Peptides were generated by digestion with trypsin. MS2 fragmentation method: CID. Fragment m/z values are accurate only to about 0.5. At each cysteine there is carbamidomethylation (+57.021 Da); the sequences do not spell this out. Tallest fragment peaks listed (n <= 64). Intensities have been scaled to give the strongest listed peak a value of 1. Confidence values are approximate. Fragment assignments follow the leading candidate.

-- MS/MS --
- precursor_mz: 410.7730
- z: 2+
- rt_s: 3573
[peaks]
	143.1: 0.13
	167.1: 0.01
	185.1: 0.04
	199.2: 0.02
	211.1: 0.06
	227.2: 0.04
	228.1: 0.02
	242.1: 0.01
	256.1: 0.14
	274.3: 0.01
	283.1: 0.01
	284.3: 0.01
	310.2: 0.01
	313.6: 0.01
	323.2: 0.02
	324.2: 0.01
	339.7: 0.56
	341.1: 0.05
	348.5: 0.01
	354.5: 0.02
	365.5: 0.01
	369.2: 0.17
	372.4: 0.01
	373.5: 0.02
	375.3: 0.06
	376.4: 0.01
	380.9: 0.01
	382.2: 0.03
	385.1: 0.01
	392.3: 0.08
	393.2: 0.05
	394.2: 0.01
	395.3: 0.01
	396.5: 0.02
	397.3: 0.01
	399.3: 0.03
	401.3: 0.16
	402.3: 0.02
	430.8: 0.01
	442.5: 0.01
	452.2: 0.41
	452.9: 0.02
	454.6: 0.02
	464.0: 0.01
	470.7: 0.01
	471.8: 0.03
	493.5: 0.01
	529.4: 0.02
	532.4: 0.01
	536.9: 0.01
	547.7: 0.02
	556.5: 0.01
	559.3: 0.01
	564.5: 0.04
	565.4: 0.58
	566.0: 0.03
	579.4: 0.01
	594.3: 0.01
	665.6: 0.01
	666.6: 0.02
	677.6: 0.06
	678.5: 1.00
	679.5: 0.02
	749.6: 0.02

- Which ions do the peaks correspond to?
  b2 (143.1) | b3 (256.1) | y6 2+ (339.7) | b4 (369.2) | y7 2+ (375.3) | y4 (452.2) | y5 (565.4) | y6 (678.5) | y6 M+1 (679.5)

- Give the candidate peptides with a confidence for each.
    AAILPLSK(+8) (prob. 99%)

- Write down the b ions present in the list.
  b2, b3 and b4.

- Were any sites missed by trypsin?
  No site was missed.

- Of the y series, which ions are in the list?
  y4, y5, y6 and y7.